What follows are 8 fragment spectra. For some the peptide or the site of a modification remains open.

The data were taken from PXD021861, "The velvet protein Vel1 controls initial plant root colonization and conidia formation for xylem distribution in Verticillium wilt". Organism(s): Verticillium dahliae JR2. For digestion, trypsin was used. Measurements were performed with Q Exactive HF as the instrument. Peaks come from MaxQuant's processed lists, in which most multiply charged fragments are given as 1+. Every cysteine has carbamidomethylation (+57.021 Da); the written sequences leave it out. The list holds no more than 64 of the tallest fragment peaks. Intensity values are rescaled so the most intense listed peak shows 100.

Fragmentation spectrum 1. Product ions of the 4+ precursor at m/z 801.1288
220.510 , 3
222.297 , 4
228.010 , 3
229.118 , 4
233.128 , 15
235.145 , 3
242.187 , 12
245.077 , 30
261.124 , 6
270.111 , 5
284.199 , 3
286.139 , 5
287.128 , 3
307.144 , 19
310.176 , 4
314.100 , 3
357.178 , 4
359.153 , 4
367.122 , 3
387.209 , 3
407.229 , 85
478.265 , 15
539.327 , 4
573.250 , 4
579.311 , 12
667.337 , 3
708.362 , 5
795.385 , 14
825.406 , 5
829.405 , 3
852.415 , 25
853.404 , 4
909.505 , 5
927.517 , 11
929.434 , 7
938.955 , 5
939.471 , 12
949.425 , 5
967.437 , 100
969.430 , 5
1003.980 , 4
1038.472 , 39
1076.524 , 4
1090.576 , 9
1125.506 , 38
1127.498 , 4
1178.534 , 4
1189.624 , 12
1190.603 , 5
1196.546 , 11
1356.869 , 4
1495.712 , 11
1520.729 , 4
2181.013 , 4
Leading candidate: IKLDDDKVYVDTDAGLDEASAN[Deamidated]GSETAPYK
Chance of being right: 99%
Other candidates: n/a
Monoisotopic mass: 3200.4885 Da | Cleavages seen: 17 of 29 | Neutral mass: 3200.486 Da
Peak annotations:
220.510 , 3 ?
222.297 , 4 ?
228.010 , 3 ?
229.118 , 4 internal-LD
233.128 , 15 internal-PY-CO
235.145 , 3 ?
242.187 , 12 b2
245.077 , 30 internal-DE
261.124 , 6 internal-PY
270.111 , 5 ?
284.199 , 3 ?
286.139 , 5 internal-GLD
287.128 , 3 ?
307.144 , 19 ?
310.176 , 4 y2
314.100 , 3 ?
357.178 , 4 internal-DAGL
359.153 , 4 ?
367.122 , 3 ?
387.209 , 3 ?
407.229 , 85 y3
478.265 , 15 y4
539.327 , 4 ?
573.250 , 4 ?
579.311 , 12 y5
667.337 , 3 ?
708.362 , 5 y6
795.385 , 14 y7
825.406 , 5 ?
829.405 , 3 ?
852.415 , 25 y8
853.404 , 4 ?
909.505 , 5 b8-H2O
927.517 , 11 b8
929.434 , 7 ?
938.955 , 5 b17²⁺
939.471 , 12 ?
949.425 , 5 y19²⁺
967.437 , 100 y9
969.430 , 5 ?
1003.980 , 4 ?
1038.472 , 39 y10
1076.524 , 4 ?
1090.576 , 9 b9
1125.506 , 38 y11
1127.498 , 4 ?
1178.534 , 4 y12-H2O
1189.624 , 12 ?
1190.603 , 5 ?
1196.546 , 11 y12
1356.869 , 4 ?
1495.712 , 11 ?
1520.729 , 4 b13
2181.013 , 4 ?

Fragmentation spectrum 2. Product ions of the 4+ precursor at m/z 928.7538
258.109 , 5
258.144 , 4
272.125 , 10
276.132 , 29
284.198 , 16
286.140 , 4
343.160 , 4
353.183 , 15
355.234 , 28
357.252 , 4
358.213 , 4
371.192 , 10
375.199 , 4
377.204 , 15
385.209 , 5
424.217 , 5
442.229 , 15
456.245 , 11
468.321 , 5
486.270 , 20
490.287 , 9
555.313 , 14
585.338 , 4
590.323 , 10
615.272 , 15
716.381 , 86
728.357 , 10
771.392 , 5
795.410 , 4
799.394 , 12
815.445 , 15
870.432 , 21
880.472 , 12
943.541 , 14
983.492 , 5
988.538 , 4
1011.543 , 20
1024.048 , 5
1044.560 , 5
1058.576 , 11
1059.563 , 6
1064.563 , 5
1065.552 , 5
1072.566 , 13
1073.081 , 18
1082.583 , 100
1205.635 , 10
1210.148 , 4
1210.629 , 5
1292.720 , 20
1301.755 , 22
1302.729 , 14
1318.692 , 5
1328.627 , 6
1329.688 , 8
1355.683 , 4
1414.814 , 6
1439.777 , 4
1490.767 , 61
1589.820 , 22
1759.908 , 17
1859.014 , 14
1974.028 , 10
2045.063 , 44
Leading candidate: VIAAINKDADAPIFQVADVGLVGDLFDKVPELTEK picked at isotope +1
Chance of being right: 95%
Other candidates: n/a
Monoisotopic mass: 3709.9818 Da | Cleavages seen: 22 of 34 | Neutral mass: 3710.986 Da (M+1 peak)
Peak annotations:
258.109 , 5 internal-ADA
258.144 , 4 y2-H2O
272.125 , 10 internal-DVG
276.132 , 29 internal-FQ
284.198 , 16 b3
286.140 , 4 internal-VAD
343.160 , 4 internal-ADVG
353.183 , 15 ?
355.234 , 28 b4
357.252 , 4 ?
358.213 , 4 internal-PIF
371.192 , 10 ?
375.199 , 4 internal-FQV
377.204 , 15 y3
385.209 , 5 internal-VADV
424.217 , 5 ?
442.229 , 15 ?
456.245 , 11 ?
468.321 , 5 b5
486.270 , 20 internal-PIFQ
490.287 , 9 y4
555.313 , 14 ?
585.338 , 4 internal-PIFQV
590.323 , 10 b12²⁺
615.272 , 15 ?
716.381 , 86 y6
728.357 , 10 ?
771.392 , 5 ?
795.410 , 4 y14²⁺
799.394 , 12 ?
815.445 , 15 y7
870.432 , 21 ?
880.472 , 12 y16²⁺
943.541 , 14 y8
983.492 , 5 ?
988.538 , 4 ?
1011.543 , 20 b10
1024.048 , 5 ?
1044.560 , 5 ?
1058.576 , 11 y9
1059.563 , 6 ?
1064.563 , 5 b11-H2O
1065.552 , 5 b11-NH3
1072.566 , 13 y20²⁺
1073.081 , 18 ?
1082.583 , 100 b11
1205.635 , 10 y10
1210.148 , 4 y22²⁺
1210.629 , 5 ?
1292.720 , 20 b13
1301.755 , 22 ?
1302.729 , 14 ?
1318.692 , 5 b26-NH3²⁺
1328.627 , 6 ?
1329.688 , 8 ?
1355.683 , 4 ?
1414.814 , 6 ?
1439.777 , 4 b14
1490.767 , 61 y13
1589.820 , 22 y14
1759.908 , 17 ?
1859.014 , 14 y17
1974.028 , 10 y18
2045.063 , 44 y19

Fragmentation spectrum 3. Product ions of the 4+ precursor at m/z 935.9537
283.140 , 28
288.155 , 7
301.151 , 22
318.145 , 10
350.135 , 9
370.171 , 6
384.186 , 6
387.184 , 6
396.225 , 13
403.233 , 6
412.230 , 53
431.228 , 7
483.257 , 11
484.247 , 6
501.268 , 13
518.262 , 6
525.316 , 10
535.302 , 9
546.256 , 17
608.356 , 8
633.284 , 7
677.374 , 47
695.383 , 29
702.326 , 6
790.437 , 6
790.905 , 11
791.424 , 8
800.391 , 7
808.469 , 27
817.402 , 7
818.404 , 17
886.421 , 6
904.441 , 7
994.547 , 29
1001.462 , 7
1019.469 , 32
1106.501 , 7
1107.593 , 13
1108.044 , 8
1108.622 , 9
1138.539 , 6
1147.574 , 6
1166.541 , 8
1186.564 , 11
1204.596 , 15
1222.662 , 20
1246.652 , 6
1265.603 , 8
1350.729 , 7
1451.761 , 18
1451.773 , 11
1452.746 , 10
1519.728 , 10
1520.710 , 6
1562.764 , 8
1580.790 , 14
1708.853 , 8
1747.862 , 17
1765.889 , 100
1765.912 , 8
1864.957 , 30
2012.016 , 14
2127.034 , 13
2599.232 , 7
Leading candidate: VNSISPGYIDTGLSDFVGQETQDLWLSMIPMGRN
Chance of being right: 60%
Other candidates: none of these, 40%
Neutral mass: 3739.786 Da
Peak annotations:
283.140 , 28 b3-H2O
288.155 , 7 internal-SIS
301.151 , 22 b3
318.145 , 10 internal-PGY
350.135 , 9 internal-SDF
370.171 , 6 ?
384.186 , 6 ?
387.184 , 6 ?
396.225 , 13 b4-H2O
403.233 , 6 ?
412.230 , 53 ?
431.228 , 7 internal-PGYI
483.257 , 11 b5-H2O
484.247 , 6 b5-NH3
501.268 , 13 b5
518.262 , 6 ?
525.316 , 10 ?
535.302 , 9 ?
546.256 , 17 internal-PGYID
608.356 , 8 ?
633.284 , 7 ?
677.374 , 47 ?
695.383 , 29 ?
702.326 , 6 ?
790.437 , 6 ?
790.905 , 11 ?
791.424 , 8 ?
800.391 , 7 b8-H2O
808.469 , 27 ?
817.402 , 7 ?
818.404 , 17 b8
886.421 , 6 ?
904.441 , 7 ?
994.547 , 29 ?
1001.462 , 7 ?
1019.469 , 32 ?
1106.501 , 7 ?
1107.593 , 13 ?
1108.044 , 8 ?
1108.622 , 9 ?
1138.539 , 6 ?
1147.574 , 6 b11
1166.541 , 8 ?
1186.564 , 11 b12-H2O
1204.596 , 15 b12
1222.662 , 20 ?
1246.652 , 6 ?
1265.603 , 8 ?
1350.729 , 7 ?
1451.761 , 18 ?
1451.773 , 11 ?
1452.746 , 10 ?
1519.728 , 10 b15
1520.710 , 6 ?
1562.764 , 8 ?
1580.790 , 14 ?
1708.853 , 8 ?
1747.862 , 17 b17-H2O
1765.889 , 100 b17
1765.912 , 8 ?
1864.957 , 30 ?
2012.016 , 14 ?
2127.034 , 13 ?
2599.232 , 7 ?

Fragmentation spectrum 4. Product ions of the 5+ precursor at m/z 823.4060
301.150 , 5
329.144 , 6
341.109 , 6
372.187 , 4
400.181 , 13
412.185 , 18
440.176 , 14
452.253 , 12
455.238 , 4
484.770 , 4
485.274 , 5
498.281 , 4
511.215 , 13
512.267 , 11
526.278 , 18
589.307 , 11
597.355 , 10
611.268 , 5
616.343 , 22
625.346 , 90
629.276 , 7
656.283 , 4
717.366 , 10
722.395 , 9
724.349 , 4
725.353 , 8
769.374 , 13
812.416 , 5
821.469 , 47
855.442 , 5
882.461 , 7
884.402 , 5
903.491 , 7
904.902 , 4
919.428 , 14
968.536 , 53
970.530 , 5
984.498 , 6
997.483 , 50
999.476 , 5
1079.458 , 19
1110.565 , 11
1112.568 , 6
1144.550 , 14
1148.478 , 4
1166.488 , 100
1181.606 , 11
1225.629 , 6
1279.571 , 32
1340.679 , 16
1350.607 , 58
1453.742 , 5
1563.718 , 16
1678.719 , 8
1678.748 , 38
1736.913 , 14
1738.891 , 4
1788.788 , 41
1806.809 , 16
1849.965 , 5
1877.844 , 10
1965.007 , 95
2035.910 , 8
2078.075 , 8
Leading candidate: LFGHAVPVFPDDKEAILDLASAQN[Deamidated]GGVAISCSDQHFGTK
Chance of being right: 90%
Other candidates: n/a
Monoisotopic mass: 4111.9949 Da | Cleavages seen: 23 of 38 | Neutral mass: 4111.994 Da
Peak annotations:
301.150 , 5 ?
329.144 , 6 internal-N[Deamidated]GGV
341.109 , 6 ?
372.187 , 4 ?
400.181 , 13 ?
412.185 , 18 ?
440.176 , 14 ?
452.253 , 12 y4
455.238 , 4 b4
484.770 , 4 b9²⁺
485.274 , 5 ?
498.281 , 4 a5
511.215 , 13 ?
512.267 , 11 ?
526.278 , 18 b5
589.307 , 11 y5
597.355 , 10 ?
611.268 , 5 ?
616.343 , 22 ?
625.346 , 90 b6
629.276 , 7 ?
656.283 , 4 internal-PDDKEA
717.366 , 10 y6
722.395 , 9 b7
724.349 , 4 ?
725.353 , 8 ?
769.374 , 13 ?
812.416 , 5 b15²⁺
821.469 , 47 b8
855.442 , 5 ?
882.461 , 7 ?
884.402 , 5 ?
903.491 , 7 ?
904.902 , 4 ?
919.428 , 14 y8
968.536 , 53 b9
970.530 , 5 ?
984.498 , 6 ?
997.483 , 50 ?
999.476 , 5 ?
1079.458 , 19 y9
1110.565 , 11 ?
1112.568 , 6 ?
1144.550 , 14 ?
1148.478 , 4 y10-H2O
1166.488 , 100 y10
1181.606 , 11 ?
1225.629 , 6 ?
1279.571 , 32 y11
1340.679 , 16 ?
1350.607 , 58 y12
1453.742 , 5 ?
1563.718 , 16 y15
1678.719 , 8 ?
1678.748 , 38 y16
1736.913 , 14 b16
1738.891 , 4 ?
1788.788 , 41 y17-H2O
1806.809 , 16 y17
1849.965 , 5 b17
1877.844 , 10 y18
1965.007 , 95 b18
2035.910 , 8 y20
2078.075 , 8 b19

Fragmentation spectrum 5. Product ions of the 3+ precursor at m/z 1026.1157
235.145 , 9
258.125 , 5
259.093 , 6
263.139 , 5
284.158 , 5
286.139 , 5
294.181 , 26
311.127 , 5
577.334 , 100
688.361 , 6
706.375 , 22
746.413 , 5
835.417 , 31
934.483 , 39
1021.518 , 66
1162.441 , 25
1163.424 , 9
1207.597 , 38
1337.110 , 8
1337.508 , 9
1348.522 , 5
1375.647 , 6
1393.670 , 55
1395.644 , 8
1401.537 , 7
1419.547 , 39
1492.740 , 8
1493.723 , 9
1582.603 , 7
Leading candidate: ETDGEKEDEEWAYVGEWSVEEPSVFK picked at isotope +2
Chance of being right: 90%
Other candidates: n/a
Monoisotopic mass: 3073.3353 Da | Cleavages seen: 12 of 25 | Neutral mass: 3075.325 Da (M+2 peak)
Peak annotations:
235.145 , 9 internal-YV-CO
258.125 , 5 internal-WA
259.093 , 6 internal-EE
263.139 , 5 internal-YV
284.158 , 5 internal-PSV
286.139 , 5 internal-VGE
294.181 , 26 y2
311.127 , 5 ?
577.334 , 100 y5
688.361 , 6 y6-H2O
706.375 , 22 y6
746.413 , 5 ?
835.417 , 31 y7
934.483 , 39 y8
1021.518 , 66 y9
1162.441 , 25 b10
1163.424 , 9 ?
1207.597 , 38 y10
1337.110 , 8 ?
1337.508 , 9 ?
1348.522 , 5 b11
1375.647 , 6 y12-H2O
1393.670 , 55 y12
1395.644 , 8 ?
1401.537 , 7 b12-H2O
1419.547 , 39 b12
1492.740 , 8 y13
1493.723 , 9 ?
1582.603 , 7 b13

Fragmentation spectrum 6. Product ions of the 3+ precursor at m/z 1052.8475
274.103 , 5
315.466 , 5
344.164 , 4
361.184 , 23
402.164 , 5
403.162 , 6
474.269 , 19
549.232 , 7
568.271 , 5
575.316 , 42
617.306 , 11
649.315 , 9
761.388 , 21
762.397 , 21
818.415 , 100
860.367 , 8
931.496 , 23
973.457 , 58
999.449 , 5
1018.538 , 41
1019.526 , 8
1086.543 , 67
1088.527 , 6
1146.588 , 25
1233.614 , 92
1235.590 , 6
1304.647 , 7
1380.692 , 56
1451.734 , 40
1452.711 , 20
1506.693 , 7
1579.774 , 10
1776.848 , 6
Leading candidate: AN[Ammonia-loss]GVKDEYILFASDAGAAFSQSIGWTLGER
Chance of being right: 70%
Other candidates: none of these, 30%
Neutral mass: 3155.521 Da
Peak annotations:
274.103 , 5 internal-ASD
315.466 , 5 ?
344.164 , 4 ?
361.184 , 23 y3
402.164 , 5 ?
403.162 , 6 ?
474.269 , 19 y4
549.232 , 7 ?
568.271 , 5 b6
575.316 , 42 y5
617.306 , 11 b11²⁺
649.315 , 9 ?
761.388 , 21 y6
762.397 , 21 ?
818.415 , 100 y7
860.367 , 8 b8
931.496 , 23 y8
973.457 , 58 b9
999.449 , 5 ?
1018.538 , 41 y9
1019.526 , 8 ?
1086.543 , 67 b10
1088.527 , 6 ?
1146.588 , 25 y10
1233.614 , 92 b11
1235.590 , 6 ?
1304.647 , 7 b12
1380.692 , 56 y12
1451.734 , 40 y13
1452.711 , 20 ?
1506.693 , 7 b14
1579.774 , 10 y15
1776.848 , 6 b18

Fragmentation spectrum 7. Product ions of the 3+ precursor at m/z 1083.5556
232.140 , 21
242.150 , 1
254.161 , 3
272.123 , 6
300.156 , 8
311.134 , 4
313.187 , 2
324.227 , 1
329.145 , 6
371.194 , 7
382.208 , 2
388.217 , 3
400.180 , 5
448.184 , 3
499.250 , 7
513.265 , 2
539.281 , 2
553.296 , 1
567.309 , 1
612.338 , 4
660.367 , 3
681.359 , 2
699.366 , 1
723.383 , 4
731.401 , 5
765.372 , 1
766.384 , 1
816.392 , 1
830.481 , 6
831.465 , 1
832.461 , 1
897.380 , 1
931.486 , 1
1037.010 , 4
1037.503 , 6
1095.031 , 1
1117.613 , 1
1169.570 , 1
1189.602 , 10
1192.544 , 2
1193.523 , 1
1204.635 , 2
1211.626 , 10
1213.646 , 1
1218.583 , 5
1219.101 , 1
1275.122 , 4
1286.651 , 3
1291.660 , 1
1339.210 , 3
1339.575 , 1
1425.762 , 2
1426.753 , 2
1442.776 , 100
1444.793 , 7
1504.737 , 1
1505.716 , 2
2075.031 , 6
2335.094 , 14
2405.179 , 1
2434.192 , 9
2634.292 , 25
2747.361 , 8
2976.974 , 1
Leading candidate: VAEAQISLVFDGLTEDDPRPVVEAISFDGR picked at isotope +3
Chance of being right: 90%
Other candidates: n/a
Monoisotopic mass: 3244.6252 Da | Cleavages seen: 12 of 29 | Neutral mass: 3247.645 Da (M+3 peak)
Peak annotations:
232.140 , 21 y2
242.150 , 1 internal-QI
254.161 , 3 internal-PR
272.123 , 6 internal-AEA
300.156 , 8 b3
311.134 , 4 internal-EAQ-H2O
313.187 , 2 internal-AQI
324.227 , 1 ?
329.145 , 6 internal-EAQ
371.194 , 7 b4
382.208 , 2 ?
388.217 , 3 ?
400.180 , 5 internal-AEAQ
448.184 , 3 ?
499.250 , 7 b5
513.265 , 2 ?
539.281 , 2 ?
553.296 , 1 ?
567.309 , 1 ?
612.338 , 4 b6
660.367 , 3 ?
681.359 , 2 b7-H2O
699.366 , 1 b7
723.383 , 4 ?
731.401 , 5 ?
765.372 , 1 ?
766.384 , 1 ?
816.392 , 1 ?
830.481 , 6 ?
831.465 , 1 ?
832.461 , 1 ?
897.380 , 1 ?
931.486 , 1 ?
1037.010 , 4 y19²⁺
1037.503 , 6 y19²⁺ iso1
1095.031 , 1 ?
1117.613 , 1 ?
1169.570 , 1 ?
1189.602 , 10 y11
1192.544 , 2 ?
1193.523 , 1 ?
1204.635 , 2 ?
1211.626 , 10 ?
1213.646 , 1 ?
1218.583 , 5 ?
1219.101 , 1 ?
1275.122 , 4 ?
1286.651 , 3 ?
1291.660 , 1 ?
1339.210 , 3 ?
1339.575 , 1 ?
1425.762 , 2 y13-NH3
1426.753 , 2 b14-H2O
1442.776 , 100 y13
1444.793 , 7 b14
1504.737 , 1 ?
1505.716 , 2 ?
2075.031 , 6 ?
2335.094 , 14 y21
2405.179 , 1 ?
2434.192 , 9 y22
2634.292 , 25 y24
2747.361 , 8 y25
2976.974 , 1 ?

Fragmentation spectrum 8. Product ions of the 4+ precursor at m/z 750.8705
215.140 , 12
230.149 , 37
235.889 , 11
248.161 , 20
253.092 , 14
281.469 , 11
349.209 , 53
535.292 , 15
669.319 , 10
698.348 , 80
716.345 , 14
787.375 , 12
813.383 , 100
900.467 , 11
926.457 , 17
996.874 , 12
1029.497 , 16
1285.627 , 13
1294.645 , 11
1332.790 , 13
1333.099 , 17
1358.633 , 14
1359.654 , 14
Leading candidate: ALEETKDLEYTIVHN[Deamidated]GM[Oxidation]LLDYWTTK
Chance of being right: 85%
Other candidates: none of these, 15%
Monoisotopic mass: 2999.4474 Da | Cleavages seen: 10 of 24 | Neutral mass: 2999.453 Da
Peak annotations:
215.140 , 12 internal-TI
230.149 , 37 y2-H2O
235.889 , 11 ?
248.161 , 20 y2
253.092 , 14 internal-HN[Deamidated]
281.469 , 11 ?
349.209 , 53 y3
535.292 , 15 y4
669.319 , 10 ?
698.348 , 80 y5
716.345 , 14 ?
787.375 , 12 b7
813.383 , 100 y6
900.467 , 11 b8
926.457 , 17 y7
996.874 , 12 ?
1029.497 , 16 b9
1285.627 , 13 ?
1294.645 , 11 ?
1332.790 , 13 ?
1333.099 , 17 ?
1358.633 , 14 y11
1359.654 , 14 ?